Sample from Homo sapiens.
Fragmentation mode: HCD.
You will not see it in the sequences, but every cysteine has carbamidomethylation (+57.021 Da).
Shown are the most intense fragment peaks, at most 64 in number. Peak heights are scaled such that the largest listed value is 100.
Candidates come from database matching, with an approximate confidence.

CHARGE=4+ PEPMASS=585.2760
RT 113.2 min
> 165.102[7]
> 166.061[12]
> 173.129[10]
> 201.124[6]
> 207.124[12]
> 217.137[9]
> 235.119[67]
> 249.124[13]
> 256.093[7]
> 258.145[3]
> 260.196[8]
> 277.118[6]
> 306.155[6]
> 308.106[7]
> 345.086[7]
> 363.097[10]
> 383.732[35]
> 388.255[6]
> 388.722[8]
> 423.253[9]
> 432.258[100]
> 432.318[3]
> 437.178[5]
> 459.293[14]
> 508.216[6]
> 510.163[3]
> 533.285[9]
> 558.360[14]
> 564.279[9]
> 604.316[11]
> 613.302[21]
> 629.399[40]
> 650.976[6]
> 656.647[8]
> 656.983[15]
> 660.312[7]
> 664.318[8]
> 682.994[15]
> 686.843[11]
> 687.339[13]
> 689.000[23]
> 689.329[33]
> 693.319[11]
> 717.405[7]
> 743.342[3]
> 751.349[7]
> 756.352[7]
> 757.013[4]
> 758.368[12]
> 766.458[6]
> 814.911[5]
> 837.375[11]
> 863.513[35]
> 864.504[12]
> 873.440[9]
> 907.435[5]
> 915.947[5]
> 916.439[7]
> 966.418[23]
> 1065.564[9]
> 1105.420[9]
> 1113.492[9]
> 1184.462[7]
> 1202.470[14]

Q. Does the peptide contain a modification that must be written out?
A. None.

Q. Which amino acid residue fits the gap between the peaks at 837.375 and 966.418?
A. The gap amounts to 129.043; the matching residue is glutamate (E) at residue mass 129.043.

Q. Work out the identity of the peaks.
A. 173.129: int SL-CO | 201.124: int SL | 207.124: int PH-CO | 235.119: int PH | 249.124: int EF-CO | 256.093: b3-H2O | 260.196: y2 | 277.118: int EF | 306.155: int PHA | 308.106: int FC | 345.086: int CSD-H2O | 363.097: int CSD | 383.732: y8 2+ | 388.255: y4 | 432.258: y9 2+ | 437.178: int SDPH | 459.293: y5 | 508.216: b5 | 510.163: int FCSD | 533.285: y11 2+ | 558.360: y6 | 564.279: int PHSLE | 613.302: y12 2+ | 629.399: y7 | 656.647: y18 3+ | 656.983: y18 3+ 13C | 686.843: y13 2+ | 687.339: y13 2+ 13C | 689.000: y19 3+ | 689.329: y19 3+ 13C | 693.319: int PHSLEE | 751.349: y14 2+ | 756.352: y21 3+ | 766.458: y8 | 837.375: b8 | 863.513: y9 | 907.435: y17-NH3 2+ | 915.947: y17 2+ | 966.418: b9 | 1065.564: y11 | 1113.492: b10

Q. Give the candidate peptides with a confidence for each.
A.
#1 ASDPHSLEEFCSDPHAVAGALK	confident